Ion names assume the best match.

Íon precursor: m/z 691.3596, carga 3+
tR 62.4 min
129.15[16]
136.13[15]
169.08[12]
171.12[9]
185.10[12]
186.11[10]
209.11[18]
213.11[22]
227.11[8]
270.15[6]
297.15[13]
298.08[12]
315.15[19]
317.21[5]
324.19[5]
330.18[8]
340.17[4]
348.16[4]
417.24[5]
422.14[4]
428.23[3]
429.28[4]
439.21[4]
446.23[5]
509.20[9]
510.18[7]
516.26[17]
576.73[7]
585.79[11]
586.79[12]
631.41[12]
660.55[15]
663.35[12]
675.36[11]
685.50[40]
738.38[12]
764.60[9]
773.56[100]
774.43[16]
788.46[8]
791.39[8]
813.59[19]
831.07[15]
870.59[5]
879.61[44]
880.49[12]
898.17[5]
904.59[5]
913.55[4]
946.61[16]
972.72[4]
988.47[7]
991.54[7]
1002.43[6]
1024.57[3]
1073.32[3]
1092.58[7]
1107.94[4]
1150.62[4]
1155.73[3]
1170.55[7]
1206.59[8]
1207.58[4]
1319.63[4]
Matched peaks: 417.24 is y3 +IER | 209.11 is y3^2 | 516.26 is y4 +V | 663.35 is y5 +F | 791.39 is y6 +K | 904.59 is y7 +L | 991.54 is y8 +S | 1092.58 is y9 +T | 1206.59 is y10 +N | 1319.63 is y11 +L | 660.55 is y11^2 | 773.56 is y13^2 +PE | 831.07 is y14^2 +D | 879.61 is y15^2 +P | 586.79 is y15^3 | 972.72 is y17^2 +GE | 315.15 is b3 +QGE | 764.60 is y13-H2O^2 | 870.59 is y15-H2O^2 | 169.08 is b2-NH3 | 297.15 is b3-H2O | 509.20 is b5-H2O | 685.50 is precursor-H2O^3 | 1207.58 is y10 iso1
Shortlist:
1. QGEPDPELNTSLKFVIER (confidence 99%)
Mods: none; Molecular formula: C91H146N24O31; Calculated mass: 2071.0586 Da; Error: -0.8 ppm; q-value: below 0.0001; Observed mass: 2071.057 Da; Order not shown by the fragments: G2-E3, P6-E7, I16-R18

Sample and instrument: Enzyme: trypsin. Spectra were recorded on Orbitrap Fusion using HCD fragmentation. Fragments were measured at unit resolution, so match them within 0.5 m/z.